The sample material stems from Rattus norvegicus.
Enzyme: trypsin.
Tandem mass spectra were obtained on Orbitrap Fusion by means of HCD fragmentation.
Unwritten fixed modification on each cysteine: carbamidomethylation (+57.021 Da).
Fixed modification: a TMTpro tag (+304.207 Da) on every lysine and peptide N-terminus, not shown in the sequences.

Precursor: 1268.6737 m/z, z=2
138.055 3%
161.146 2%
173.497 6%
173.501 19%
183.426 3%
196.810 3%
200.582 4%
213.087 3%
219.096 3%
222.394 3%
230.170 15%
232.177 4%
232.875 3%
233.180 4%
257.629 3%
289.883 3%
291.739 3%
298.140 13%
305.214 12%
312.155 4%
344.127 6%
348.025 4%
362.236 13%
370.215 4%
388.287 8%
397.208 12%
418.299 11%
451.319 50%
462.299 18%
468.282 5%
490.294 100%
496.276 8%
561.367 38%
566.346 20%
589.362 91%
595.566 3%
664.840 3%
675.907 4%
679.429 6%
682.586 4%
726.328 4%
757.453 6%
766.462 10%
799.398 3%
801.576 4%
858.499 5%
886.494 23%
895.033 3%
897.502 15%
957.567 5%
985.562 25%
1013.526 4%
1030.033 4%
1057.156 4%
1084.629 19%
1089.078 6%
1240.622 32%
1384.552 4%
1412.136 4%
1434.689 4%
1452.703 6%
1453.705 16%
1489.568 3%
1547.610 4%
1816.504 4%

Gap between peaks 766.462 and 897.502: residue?
The spacing comes out at 131.040. That corresponds to methionine (M), residue mass 131.040.

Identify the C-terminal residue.
Lysine, written K.

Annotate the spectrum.
b2+ 490.294, b3+ 589.362, y1+ 451.319, a3+ 561.367, y8+ 1240.622, b7+ 985.562, b6+ 886.494, y2+ 566.346, b8+ 1084.629, a2+ 462.299, y5+ 897.502, b1+ 362.236, PAE internal 298.140, VPAE internal 397.208, tag ion 305.214, y4+ 766.462, PAEVV internal 496.276, y3+ 679.429, y10+ 1452.703, b5+ 757.453, DPM internal 344.127, a7+ 957.567, a6+ 858.499, y10-H2O+ 1434.689, VPD internal 312.155, PD internal 213.087

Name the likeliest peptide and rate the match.
GQVPAEVVPDPMDMSLDK (90%)

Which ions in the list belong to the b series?
b1, b2, b3, b5, b6, b7 and b8.